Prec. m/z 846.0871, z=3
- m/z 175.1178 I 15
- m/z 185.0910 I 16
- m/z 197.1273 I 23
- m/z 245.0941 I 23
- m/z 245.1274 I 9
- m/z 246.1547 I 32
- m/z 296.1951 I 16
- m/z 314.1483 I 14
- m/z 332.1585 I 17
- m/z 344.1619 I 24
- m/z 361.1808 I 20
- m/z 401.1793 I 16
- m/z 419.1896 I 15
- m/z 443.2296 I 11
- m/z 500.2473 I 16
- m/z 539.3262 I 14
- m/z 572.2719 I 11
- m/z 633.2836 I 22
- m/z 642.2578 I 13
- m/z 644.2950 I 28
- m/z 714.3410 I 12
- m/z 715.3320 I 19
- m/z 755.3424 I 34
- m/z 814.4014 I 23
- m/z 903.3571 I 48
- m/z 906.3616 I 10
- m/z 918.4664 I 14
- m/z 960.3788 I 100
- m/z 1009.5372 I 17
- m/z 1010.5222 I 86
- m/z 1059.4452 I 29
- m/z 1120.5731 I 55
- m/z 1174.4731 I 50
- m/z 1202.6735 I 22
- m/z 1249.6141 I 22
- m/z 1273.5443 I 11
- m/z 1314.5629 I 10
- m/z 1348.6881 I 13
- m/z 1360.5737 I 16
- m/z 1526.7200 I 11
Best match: FNDQHIPDSPYLVPVVAPAN[Deamidated]DAR (prob. 0.98)
Elemental formula: C114H170N30O36; Share of listed intensity explained: 32%; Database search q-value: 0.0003; Protein match: Filamin B (FLNB, A0A671XTP3); Protein positions: 2311-2333; Taxon: Sparus aurata; Precursor neutral mass: 2535.239 Da
Identified fragments: 175.1178 -> y_1, 246.1547 -> y_2, 361.1808 -> y_3, 644.2950 -> y_6, 715.3320 -> y_7, 814.4014 -> y_8, 1010.5222 -> y_10, 642.2578 -> b_5, 755.3424 -> b_6, 1314.5629 -> b_11, 1526.7200 -> b_13, 296.1951 -> internal-VPV

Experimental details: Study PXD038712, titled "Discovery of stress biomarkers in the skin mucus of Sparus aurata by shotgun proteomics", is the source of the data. The biological material was derived from Sparus aurata. Recorded for this sample: material: skin mucus; treatment: hypoxia. The peptides come from proteins digested with trypsin. Recorded on Q Exactive.